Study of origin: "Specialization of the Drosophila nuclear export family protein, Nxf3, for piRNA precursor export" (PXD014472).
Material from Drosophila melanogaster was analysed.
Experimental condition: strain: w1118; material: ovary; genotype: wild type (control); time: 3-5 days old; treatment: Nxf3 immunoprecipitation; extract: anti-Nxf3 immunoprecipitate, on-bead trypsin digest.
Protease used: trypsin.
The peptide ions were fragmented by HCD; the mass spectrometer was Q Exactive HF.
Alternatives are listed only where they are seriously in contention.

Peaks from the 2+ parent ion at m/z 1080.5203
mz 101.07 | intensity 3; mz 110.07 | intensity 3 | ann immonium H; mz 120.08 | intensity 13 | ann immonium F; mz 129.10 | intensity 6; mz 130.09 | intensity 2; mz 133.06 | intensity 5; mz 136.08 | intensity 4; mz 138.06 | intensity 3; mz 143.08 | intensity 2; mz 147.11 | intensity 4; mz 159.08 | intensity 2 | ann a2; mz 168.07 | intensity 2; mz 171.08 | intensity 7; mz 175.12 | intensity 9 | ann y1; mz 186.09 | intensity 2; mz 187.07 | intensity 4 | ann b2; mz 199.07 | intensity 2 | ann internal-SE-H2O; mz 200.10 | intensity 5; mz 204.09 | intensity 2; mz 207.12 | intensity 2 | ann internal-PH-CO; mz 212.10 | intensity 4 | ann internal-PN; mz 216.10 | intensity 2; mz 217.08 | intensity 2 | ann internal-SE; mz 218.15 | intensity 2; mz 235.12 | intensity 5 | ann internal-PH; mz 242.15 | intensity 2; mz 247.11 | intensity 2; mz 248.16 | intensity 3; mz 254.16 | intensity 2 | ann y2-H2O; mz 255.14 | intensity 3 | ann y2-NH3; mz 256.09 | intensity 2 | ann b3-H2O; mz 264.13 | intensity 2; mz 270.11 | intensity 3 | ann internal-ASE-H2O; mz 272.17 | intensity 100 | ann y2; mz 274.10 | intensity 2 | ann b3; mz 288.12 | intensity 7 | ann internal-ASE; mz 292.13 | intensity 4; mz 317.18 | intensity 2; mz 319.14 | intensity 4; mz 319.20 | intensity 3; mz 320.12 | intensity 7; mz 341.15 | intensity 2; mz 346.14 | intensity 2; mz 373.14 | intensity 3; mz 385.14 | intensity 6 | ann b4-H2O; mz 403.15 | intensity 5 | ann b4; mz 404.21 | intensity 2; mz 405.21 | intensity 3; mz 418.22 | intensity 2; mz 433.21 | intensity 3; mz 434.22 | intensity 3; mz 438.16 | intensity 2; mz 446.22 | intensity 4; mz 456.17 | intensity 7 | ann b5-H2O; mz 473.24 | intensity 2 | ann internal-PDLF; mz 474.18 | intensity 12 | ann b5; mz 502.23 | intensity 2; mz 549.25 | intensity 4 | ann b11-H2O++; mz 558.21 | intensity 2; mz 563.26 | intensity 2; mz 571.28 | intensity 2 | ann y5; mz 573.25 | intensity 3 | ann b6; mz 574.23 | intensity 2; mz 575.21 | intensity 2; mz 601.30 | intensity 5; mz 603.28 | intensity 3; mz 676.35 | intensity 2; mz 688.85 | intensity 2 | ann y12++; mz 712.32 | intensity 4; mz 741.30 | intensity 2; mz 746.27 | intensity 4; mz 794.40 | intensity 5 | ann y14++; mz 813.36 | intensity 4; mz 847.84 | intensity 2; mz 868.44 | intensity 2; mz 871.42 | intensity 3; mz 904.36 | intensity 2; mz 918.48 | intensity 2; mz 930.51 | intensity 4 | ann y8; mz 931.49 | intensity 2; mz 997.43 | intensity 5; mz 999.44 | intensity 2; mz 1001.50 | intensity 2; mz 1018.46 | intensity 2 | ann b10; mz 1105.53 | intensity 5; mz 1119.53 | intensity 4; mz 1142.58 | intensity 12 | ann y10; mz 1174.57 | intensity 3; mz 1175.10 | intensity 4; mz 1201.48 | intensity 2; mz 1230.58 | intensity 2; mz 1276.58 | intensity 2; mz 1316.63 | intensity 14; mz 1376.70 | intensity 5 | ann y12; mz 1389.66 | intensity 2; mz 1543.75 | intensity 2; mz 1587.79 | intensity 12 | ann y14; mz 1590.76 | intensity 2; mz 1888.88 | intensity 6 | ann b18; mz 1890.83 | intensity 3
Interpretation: DASEAVPNPHPDLFVSPDPR
Confidence: 99%
PTMs: none; Elemental formula: C95H142N26O32; Calculated mass: 2159.0283 Da; Precursor error: -1.1 ppm; Bond coverage: 11 of 19; Measured neutral mass: 2159.026 Da; Residues whose order the peaks leave open: D1-A2, P7-N8, P9-H10, P11-D12, L13-V15, S16-D18